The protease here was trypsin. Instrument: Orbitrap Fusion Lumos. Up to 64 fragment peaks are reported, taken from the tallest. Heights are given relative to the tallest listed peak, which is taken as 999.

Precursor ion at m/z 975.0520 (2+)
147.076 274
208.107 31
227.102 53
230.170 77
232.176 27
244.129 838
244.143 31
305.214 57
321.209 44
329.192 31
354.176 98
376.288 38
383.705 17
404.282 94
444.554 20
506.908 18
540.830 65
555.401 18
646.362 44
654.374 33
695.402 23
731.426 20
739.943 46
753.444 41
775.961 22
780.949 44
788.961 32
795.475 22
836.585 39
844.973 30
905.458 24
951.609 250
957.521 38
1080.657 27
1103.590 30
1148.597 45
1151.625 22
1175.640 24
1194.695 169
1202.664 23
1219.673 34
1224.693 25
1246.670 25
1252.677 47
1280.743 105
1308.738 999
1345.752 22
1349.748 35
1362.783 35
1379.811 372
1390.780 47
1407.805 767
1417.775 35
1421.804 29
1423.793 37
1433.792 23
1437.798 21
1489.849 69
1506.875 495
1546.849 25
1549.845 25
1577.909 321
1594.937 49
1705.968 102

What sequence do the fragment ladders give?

Taking the precursor at m/z 975.0520 with its charge of 2+, we get a neutral mass of 1948.089 Da.

b ions, from the N-terminus, starting at a proton (1.007):
b1 404.282: +403.275 = V with the terminal +304.21
b2 836.585: +432.303 = K(+304.21)
b3 951.609: +115.024 = D
b4 1080.657: +129.048 = E
b5 1194.695: +114.038 = N
b6 1308.738: +114.043 = N
b7 1407.805: +99.067 = V
b8 1506.875: +99.070 = V
b9 1577.909: +71.034 = A
b10 1705.968: +128.059 = Q
Step from the final b ion to the whole peptide (MH+ - H2O): 225.12 = a mass that would fit P + Q

Putting the steps together: [+304.2071]-VK[+304.2071]DENNVVAQ[225.12]. This is not a full sequence.

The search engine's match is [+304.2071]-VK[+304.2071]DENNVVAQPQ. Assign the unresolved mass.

225.12: PQ, 225.111 by calculation
Total: 1948.087 Da calculated, 1948.089 Da from the precursor.

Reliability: very high, 99%
Fragment matches: 147.076 y1, 227.102 y2-NH3, 244.129 y2, 305.214 whole tag, 354.176 y3-H2O, 376.288 a1, 404.282 b1, 646.362 b6-NH3(2+), 695.402 b7-H2O(2+), 780.949 b9-NH3(2+), 836.585 b2, 844.973 b10-NH3(2+), 951.609 b3, 1080.657 b4, 1194.695 b5, 1280.743 a6, 1308.738 b6, 1379.811 a7, 1390.780 b7-NH3, 1407.805 b7, 1489.849 b8-NH3, 1506.875 b8, 1577.909 b9, 1705.968 b10